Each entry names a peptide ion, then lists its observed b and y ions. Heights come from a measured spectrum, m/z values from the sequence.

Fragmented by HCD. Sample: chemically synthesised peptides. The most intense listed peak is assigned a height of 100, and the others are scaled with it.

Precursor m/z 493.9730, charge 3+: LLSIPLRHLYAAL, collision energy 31
  picco 132.102: 74 y1
  picco 203.139: 37 y2
  picco 227.175: 45 b2
  picco 274.176: 4 y3
  picco 314.207: 18 b3
  picco 437.239: 6 y4
  picco 465.798: 33 b8²⁺
  picco 522.340: 35 b9²⁺
  picco 527.314: 100 y9²⁺
  picco 583.856: 7 y10²⁺
  picco 603.872: 36 b10²⁺
  picco 627.372: 35 y11²⁺
  picco 639.390: 37 b11²⁺
  picco 674.909: 14 b12²⁺
  picco 683.914: 18 y12²⁺
  picco 843.484: 3 y7
  picco 930.588: 19 b8
  picco 956.568: 4 y8
  picco 1053.620: 65 y9

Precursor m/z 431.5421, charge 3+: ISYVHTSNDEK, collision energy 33
  picco 147.113: 90 y1
  picco 201.123: 21 b2
  picco 276.155: 97 y2
  picco 391.182: 9 y3
  picco 415.686: 94 y7²⁺
  picco 465.220: 30 y8²⁺
  picco 505.225: 13 y4
  picco 546.751: 12 y9²⁺
  picco 590.267: 43 y10²⁺
  picco 592.257: 43 y5
  picco 693.305: 100 y6
  picco 830.364: 75 y7
  picco 929.432: 24 y8

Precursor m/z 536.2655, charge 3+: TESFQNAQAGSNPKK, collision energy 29
  picco 147.113: 3 y1
  picco 231.098: 39 b2
  picco 315.682: 2 y6²⁺
  picco 318.130: 5 b3
  picco 351.201: 4 y7²⁺
  picco 372.261: 9 y3
  picco 415.230: 3 y8²⁺
  picco 450.749: 2 y9²⁺
  picco 486.303: 3 y4
  picco 507.770: 5 y10²⁺
  picco 571.799: 13 y11²⁺
  picco 573.336: 3 y5
  picco 593.257: 5 b5
  picco 630.357: 27 y6
  picco 645.333: 13 y12²⁺
  picco 688.849: 100 y13²⁺
  picco 701.394: 40 y7
  picco 707.299: 8 b6
  picco 753.371: 9 y14²⁺
  picco 778.337: 4 b7
  picco 829.453: 16 y8
  picco 900.490: 8 y9
  picco 1014.533: 9 y10
  picco 1142.591: 2 y11

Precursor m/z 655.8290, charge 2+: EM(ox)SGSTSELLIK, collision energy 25
  picco 147.113: 44 y1
  picco 260.197: 40 y2
  picco 277.085: 33 b2
  picco 364.117: 6 b3
  picco 373.281: 25 y3
  picco 421.139: 2 b4
  picco 486.365: 13 y4
  picco 508.171: 2 b5
  picco 517.790: 12 y10²⁺
  picco 591.308: 9 y11²⁺
  picco 615.408: 14 y5
  picco 702.440: 43 y6
  picco 803.487: 55 y7
  picco 825.293: 1 b8
  picco 890.519: 32 y8
  picco 938.377: 2 b9
  picco 947.541: 38 y9
  picco 1034.573: 100 y10
  picco 1051.461: 2 b10
  picco 1164.545: 1 b11

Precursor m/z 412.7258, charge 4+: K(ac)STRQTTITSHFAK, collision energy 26
  picco 147.113: 25 y1
  picco 218.150: 12 y2
  picco 251.642: 16 y4²⁺
  picco 258.145: 29 b2
  picco 295.158: 5 y5²⁺
  picco 322.180: 18 b5²⁺
  picco 345.682: 24 y6²⁺
  picco 365.218: 39 y3
  picco 372.704: 12 b6²⁺
  picco 402.224: 22 y7²⁺
  picco 423.227: 20 b7²⁺
  picco 430.570: 7 y11³⁺
  picco 452.748: 13 y8²⁺
  picco 464.253: 23 y12³⁺
  picco 477.584: 5 b12³⁺
  picco 493.263: 83 y13³⁺
  picco 502.277: 22 y4
  picco 503.272: 13 y9²⁺
  picco 515.294: 4 b4
  picco 530.293: 6 b9²⁺
  picco 589.309: 50 y5
  picco 643.352: 12 b5
  picco 690.357: 100 y6
  picco 744.400: 7 b6
  picco 803.441: 25 y7
  picco 845.448: 15 b7
  picco 904.489: 5 y8

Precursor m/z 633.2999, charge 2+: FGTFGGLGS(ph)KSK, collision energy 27
  picco 147.113: 61 y1
  picco 205.097: 52 b2
  picco 234.145: 54 y2
  picco 306.145: 94 b3
  picco 362.240: 8 y3
  picco 407.197: 32 y8²⁺
  picco 453.213: 12 b4
  picco 480.731: 24 y9²⁺
  picco 510.235: 10 b5
  picco 531.255: 45 y10²⁺
  picco 559.766: 40 y11²⁺
  picco 586.260: 18 y5
  picco 680.340: 10 b7
  picco 756.365: 30 y7
  picco 813.387: 100 y8
  picco 960.455: 49 y9
  picco 1061.503: 10 y10
  picco 1118.524: 18 y11

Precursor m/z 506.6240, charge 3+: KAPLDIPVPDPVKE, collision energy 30
  picco 148.060: 3 y1
  picco 236.642: 1 y4²⁺
  picco 276.155: 13 y2
  picco 319.697: 6 b6²⁺
  picco 342.682: 64 y6²⁺
  picco 368.224: 31 b7²⁺
  picco 375.224: 1 y3
  picco 410.276: 1 b4
  picco 440.742: 9 y8²⁺
  picco 472.277: 46 y4
  picco 525.303: 33 b5
  picco 587.304: 6 y5
  picco 638.387: 100 b6
  picco 684.356: 86 y6
  picco 735.440: 2 b7
  picco 783.425: 4 y7
  picco 834.508: 14 b8
  picco 880.477: 10 y8

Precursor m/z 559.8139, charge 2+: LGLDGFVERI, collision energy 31
  picco 171.113: 21 b2
  picco 284.197: 7 b3
  picco 288.203: 8 y2
  picco 399.224: 10 b4
  picco 417.246: 15 y3
  picco 494.267: 2 b9²⁺
  picco 516.314: 31 y4
  picco 663.382: 18 y5
  picco 720.404: 84 y6
  picco 835.431: 100 y7
  picco 948.515: 20 y8
  picco 987.526: 6 b9
  picco 1005.536: 69 y9

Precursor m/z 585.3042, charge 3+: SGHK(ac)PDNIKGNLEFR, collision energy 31
  picco 175.119: 8 y1
  picco 282.120: 15 b3
  picco 322.187: 30 y2
  picco 389.678: 6 b7²⁺
  picco 432.240: 24 y7²⁺
  picco 446.220: 2 b8²⁺
  picco 451.230: 7 y3
  picco 452.225: 41 b4
  picco 488.782: 3 y8²⁺
  picco 545.804: 10 y9²⁺
  picco 564.314: 5 y4
  picco 603.317: 8 y10²⁺
  picco 651.844: 82 y11²⁺
  picco 652.341: 25 b12²⁺
  picco 664.305: 5 b6
  picco 678.357: 10 y5
  picco 716.863: 5 b13²⁺
  picco 735.378: 100 y6
  picco 736.896: 47 y12²⁺
  picco 778.348: 21 b7
  picco 805.426: 2 y13²⁺
  picco 863.473: 41 y7
  picco 891.432: 19 b8
  picco 976.557: 3 y8
  picco 1090.600: 2 y9
  picco 1302.680: 2 y11

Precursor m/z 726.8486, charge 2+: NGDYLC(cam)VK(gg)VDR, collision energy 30
  picco 172.072: 26 b2
  picco 175.119: 17 y1
  picco 287.099: 39 b3
  picco 290.146: 12 y2
  picco 389.214: 13 y3
  picco 445.729: 5 y6²⁺
  picco 450.162: 16 b4
  picco 502.271: 5 y7²⁺
  picco 563.246: 5 b5
  picco 583.803: 4 y8²⁺
  picco 631.352: 30 y4
  picco 641.316: 2 y9²⁺
  picco 669.827: 7 y10²⁺
  picco 730.421: 28 y5
  picco 890.451: 100 y6
  picco 1003.535: 52 y7
  picco 1166.599: 24 y8
  picco 1281.626: 5 y9

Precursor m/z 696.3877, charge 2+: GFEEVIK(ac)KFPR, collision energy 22
  picco 205.097: 9 b2
  picco 272.172: 46 y2
  picco 419.240: 100 y3
  picco 463.182: 27 b4
  picco 465.300: 9 y7²⁺
  picco 529.821: 40 y8²⁺
  picco 547.335: 30 y4
  picco 562.251: 34 b5
  picco 594.343: 37 y9²⁺
  picco 667.877: 25 y10²⁺
  picco 675.335: 20 b6
  picco 717.441: 54 y5
  picco 830.525: 72 y6
  picco 845.440: 44 b7
  picco 929.593: 24 y7
  picco 973.535: 39 b8
  picco 1058.636: 10 y8
  picco 1120.604: 45 b9
  picco 1187.678: 8 y9